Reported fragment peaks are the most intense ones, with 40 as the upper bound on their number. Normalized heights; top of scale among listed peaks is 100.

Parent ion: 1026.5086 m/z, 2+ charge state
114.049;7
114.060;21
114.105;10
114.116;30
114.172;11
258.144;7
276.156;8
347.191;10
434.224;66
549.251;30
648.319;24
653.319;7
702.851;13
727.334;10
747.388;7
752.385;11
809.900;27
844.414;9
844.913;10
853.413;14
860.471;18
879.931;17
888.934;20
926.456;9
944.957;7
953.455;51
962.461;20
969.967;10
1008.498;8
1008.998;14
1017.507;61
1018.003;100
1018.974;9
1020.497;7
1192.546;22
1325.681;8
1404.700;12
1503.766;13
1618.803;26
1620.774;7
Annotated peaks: {"y2 +EK": 276.156, "y3 +A": 347.191, "y4 +S": 434.224, "y5 +D": 549.251, "y6 +V": 648.319, "y7 +V": 747.388, "y8 +L": 860.471, "y12": 1325.681, "y18 2+": 926.456, "y19 2+ +S": 969.967, "b8": 727.334, "b10 +HR": 1020.497, "b12 +GD": 1192.546, "b13 2+ +L": 653.319, "b14 +V": 1404.700, "b14 2+": 702.851, "b15 +V": 1503.766, "b15 2+": 752.385, "b16 +D": 1618.803, "b16 2+": 809.900, "b17 2+ +S": 853.413, "b18 2+ +A": 888.934, "b19 2+ +E": 953.455, "y2-H2O": 258.144, "b17-H2O 2+": 844.414, "b18-H2O 2+": 879.931, "precursor-H2O 2+": 1017.507, "precursor-NH3 2+": 1018.003, "b17-H2O 2+ 13C": 844.913}
Proposed sequence: ISSTGSGHHRGDLVVDSAEK
ID confidence: 0.99
Formula: C84H138N28O32; Theoretical neutral mass: 2051.0032 Da; Precursor mass error: -0.3 ppm; From protein: DNA-directed RNA polymerase subunit beta (rpoB, B2UQY2); Neutral mass: 2051.003 Da; Order not shown by the fragments: S3-H8, H9-R10, G11-D12

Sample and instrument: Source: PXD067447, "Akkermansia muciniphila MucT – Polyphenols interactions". Organism of origin: Akkermansia muciniphila ATCC BAA-835. Experimental condition: strain: MucT (ATCC BAA-835); material: cells; medium: basal medium; treatment: vehicle control; time: 21 h. The protease here was trypsin. Instrument: Orbitrap Exploris 480, HCD.